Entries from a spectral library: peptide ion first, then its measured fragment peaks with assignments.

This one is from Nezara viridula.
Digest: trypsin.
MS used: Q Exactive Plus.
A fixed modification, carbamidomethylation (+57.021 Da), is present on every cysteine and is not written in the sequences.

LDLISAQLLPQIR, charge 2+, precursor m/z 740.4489
[
513.313; 100 = y4
1025.607; 99 = y9
342.201; 55 = b3
626.396; 42 = y5
867.538; 35 = y7
938.575; 30 = y8
229.118; 22 = b2
1138.691; 14 = y10
496.286; 9 = y4-NH3
175.119; 8 = y1
199.180; 8 = int. LI-CO
369.176; 8
854.494; 8 = b8
482.260; 8
314.206; 7 = a3
427.291; 7 = a4
201.123; 7 = a2
562.287; 7
455.289; 6 = b4
1008.592; 6
227.175; 4 = int. LI
400.218; 4 = int. ISAQ
429.232; 4 = int. DLIS
409.280; 4
411.223; 4
500.269; 4
628.327; 4
296.196; 4
542.316; 4 = b5
287.134; 4 = int. SAQ
850.519; 3 = y7-NH3
723.400; 3 = b7-H2O
613.354; 3 = b6
495.296; 3
1007.597; 3 = y9-H2O
316.147; 3
1251.776; 2 = y11
254.149; 2
1123.568; 2
836.487; 2 = b8-H2O
]
Estimated probability: 0.99

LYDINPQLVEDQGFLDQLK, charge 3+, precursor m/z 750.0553
[
570.816; 100
1140.624; 77
644.350; 75
213.160; 51
820.454; 51 = y7
226.118; 40
185.165; 36
1192.584; 34 = y10
392.181; 33 = b3
201.123; 32
616.366; 28 = y5
1287.695; 26
503.280; 25 = y4
1063.540; 25 = y9
844.415; 25 = b7
249.159; 25 = a2
915.514; 23
229.117; 22
957.505; 21 = b8
619.308; 19 = b5
1122.585; 18
931.490; 15 = y8-NH3
994.517; 14
1043.575; 14
1291.662; 14 = y11
763.432; 13 = y6
339.202; 13 = int. PQL
244.092; 13
260.197; 12 = y2
687.410; 12
815.427; 11 = y14^2+
948.515; 10 = y8
562.302; 10
277.154; 9 = b2
388.256; 9 = y3
574.311; 9
343.160; 9 = int. DIN
567.313; 9 = int. PQLVE
340.160; 9 = int. NPQ
506.225; 9 = int. YDIN
]
Estimated probability: 0.99

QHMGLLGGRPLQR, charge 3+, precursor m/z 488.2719
[
599.347; 100 = y11^2+
482.601; 73 = precursor-NH3^3+
533.827; 66 = y10^2+
482.269; 63 = precursor-H2O^3+
249.097; 49 = b2-NH3
173.128; 42
775.417; 28
221.103; 26
201.123; 18
220.119; 17
248.114; 16 = b2-H2O
129.102; 14
204.134; 13
317.218; 13
448.775; 12 = y8^2+
175.119; 12 = y1
110.071; 11 = immonium H
513.314; 11 = y4
676.349; 10
445.586; 10 = y12^3+
136.075; 10
766.429; 10 = y7-NH3
392.232; 9 = y7^2+
543.387; 8
147.113; 8
568.346; 7
414.161; 7
430.302; 7
260.196; 7
476.595; 7
244.165; 7
101.071; 6 = a1
437.160; 6 = b4-NH3
505.316; 6 = y9^2+
527.245; 6
380.137; 6 = b3-NH3
143.118; 6 = int. GL-CO
550.242; 4 = b5-NH3
171.112; 4 = int. GL
199.180; 4
]
Estimated probability: 0.99

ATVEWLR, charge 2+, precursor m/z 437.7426
[
72.081; 100 = immonium V
603.324; 94 = y4
702.391; 73 = y5
474.281; 65 = y3
145.097; 60 = a2
173.092; 52 = b2
201.123; 46 = int. TV
187.107; 41
86.097; 37 = immonium L/I
173.128; 33 = int. TV-CO
100.076; 32
175.119; 30 = y1
159.113; 22
254.150; 21 = b3-H2O
127.086; 16
155.081; 15 = b2-H2O
229.117; 15 = int. VE
120.081; 14
659.406; 12
288.202; 12 = y2
183.112; 12 = int. TV-H2O
70.066; 10
546.325; 10
215.102; 9
74.061; 9 = immonium T
129.102; 9
83.061; 8
101.071; 8
585.313; 8 = y4-H2O
110.060; 8
803.443; 7 = y6
644.372; 7
67.104; 6
159.092; 6 = immonium W
351.701; 6 = y5^2+
147.113; 6
271.176; 5 = y2-NH3
428.737; 5 = precursor-H2O^2+
84.081; 5
84.045; 5 = immonium E-H2O
]
Estimated probability: 0.99